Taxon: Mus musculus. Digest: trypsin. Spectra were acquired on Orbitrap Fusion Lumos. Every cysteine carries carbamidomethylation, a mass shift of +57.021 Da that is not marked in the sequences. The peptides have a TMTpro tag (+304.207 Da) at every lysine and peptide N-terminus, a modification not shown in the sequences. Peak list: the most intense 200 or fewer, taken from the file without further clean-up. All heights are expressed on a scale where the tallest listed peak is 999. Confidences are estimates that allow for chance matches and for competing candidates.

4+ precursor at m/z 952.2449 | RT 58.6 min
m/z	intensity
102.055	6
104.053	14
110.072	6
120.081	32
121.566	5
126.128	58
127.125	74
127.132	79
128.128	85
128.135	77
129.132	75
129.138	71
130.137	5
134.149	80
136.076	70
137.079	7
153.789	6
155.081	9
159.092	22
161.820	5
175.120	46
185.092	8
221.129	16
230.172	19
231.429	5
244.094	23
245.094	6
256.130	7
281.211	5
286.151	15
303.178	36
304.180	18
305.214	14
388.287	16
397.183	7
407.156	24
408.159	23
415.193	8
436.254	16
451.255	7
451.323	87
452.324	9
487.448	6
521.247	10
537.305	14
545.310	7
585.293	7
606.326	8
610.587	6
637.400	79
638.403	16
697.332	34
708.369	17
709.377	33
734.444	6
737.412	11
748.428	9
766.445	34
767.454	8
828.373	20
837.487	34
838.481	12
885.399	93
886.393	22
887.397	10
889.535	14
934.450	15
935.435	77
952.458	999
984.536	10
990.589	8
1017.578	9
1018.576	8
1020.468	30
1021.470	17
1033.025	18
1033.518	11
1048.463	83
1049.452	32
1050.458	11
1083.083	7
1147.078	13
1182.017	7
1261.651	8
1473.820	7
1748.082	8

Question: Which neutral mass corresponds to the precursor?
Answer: From (m/z − 1.00728) × 4 we get 3804.950 Da.

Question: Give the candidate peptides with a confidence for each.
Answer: MTCMGYPGTTLDKVELDAETFAEWK [0.99]

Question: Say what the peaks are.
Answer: 885.40 -> b5, 451.32 -> y1, 128.13 -> reporter, 1048.46 -> b6, 134.15 -> reporter, 127.13 -> reporter, 637.40 -> y2, 128.14 -> reporter, 129.13 -> reporter, 127.13 -> reporter, 129.14 -> reporter, 136.08 -> Y immonium, 126.13 -> reporter, 697.33 -> b3, 766.45 -> y3, 837.49 -> y4, 120.08 -> F immonium, 1020.47 -> a6, 159.09 -> W immonium, 828.37 -> b4, 1033.03 -> b13 2+, 1021.47 -> a6 M+1, 436.25 -> b1, 638.40 -> y2 M+1, 104.05 -> M immonium, 537.31 -> b2, 305.21 -> intact tag, 1147.08 -> b15 2+, 984.54 -> y5, 155.08 -> int(PG), 452.32 -> y1 M+1, 748.43 -> y3-H2O, 767.45 -> y3 M+1, 137.08 -> Y immonium M+1, 585.29 -> int(PGTTLD), 256.13 -> int(PGT), 102.06 -> E immonium, 130.14 -> reporter

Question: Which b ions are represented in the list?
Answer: b1, b2, b3, b4, b5, b6, b13 and b15.